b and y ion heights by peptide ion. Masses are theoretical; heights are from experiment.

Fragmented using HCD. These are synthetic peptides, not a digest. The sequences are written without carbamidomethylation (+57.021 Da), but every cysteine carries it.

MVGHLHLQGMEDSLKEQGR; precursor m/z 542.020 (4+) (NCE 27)
(231.116,104) b2
(309.172,45) y5^2
(360.199,30) y3
(409.230,90) y7^2
(458.745,15) b8^2
(466.743,30) y8^2
(489.242,90) y4
(531.265,45) y9^2
(538.281,45) b5
(552.776,15) b10^2
(580.961,45) y15^3
(617.337,75) y5
(625.296,119) y11^2
(626.648,45) y16^3
(645.313,15) b17^3
(645.655,1000) y17^3
(674.810,45) b12^2
(675.340,75) b6
(678.678,358) y18^3
(689.325,75) y12^2
(718.326,30) b13^2
(745.867,60) y13^2
(814.396,104) y14^2
(870.939,45) y15^2

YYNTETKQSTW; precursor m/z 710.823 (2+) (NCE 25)
(205.097,640) y1
(306.145,340) y2
(327.134,620) b2
(393.177,50) y3
(441.177,250) b3
(514.738,20) b8^2
(521.235,80) y4
(542.225,120) b4
(547.759,50) y9^2
(558.254,30) b9^2
(608.778,50) b10^2
(629.291,60) y10^2
(649.330,210) y5
(671.267,110) b5
(750.378,540) y6
(772.315,80) b6
(879.421,390) y7
(900.410,50) b7
(980.468,440) y8
(1028.468,170) b8
(1094.511,1000) y9
(1115.500,210) b9
(1216.548,320) b10
(1257.575,100) y10

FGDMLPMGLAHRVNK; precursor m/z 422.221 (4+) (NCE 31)
(147.113,90) y1
(205.097,60) b2
(242.145,20) y6^3
(261.156,70) y2
(320.124,1000) b3
(327.196,70) y5^2
(360.224,20) y3
(362.714,140) y6^2
(374.878,260) y10^3
(419.256,50) y7^2
(447.767,520) y8^2
(451.165,120) b4
(513.287,460) y9^2
(516.325,80) y4
(561.814,540) y10^2
(564.249,90) b5
(618.356,20) y11^2
(653.384,180) y5
(661.301,20) b6
(724.421,250) y6
(837.505,30) y7
(894.527,230) y8
(1025.567,70) y9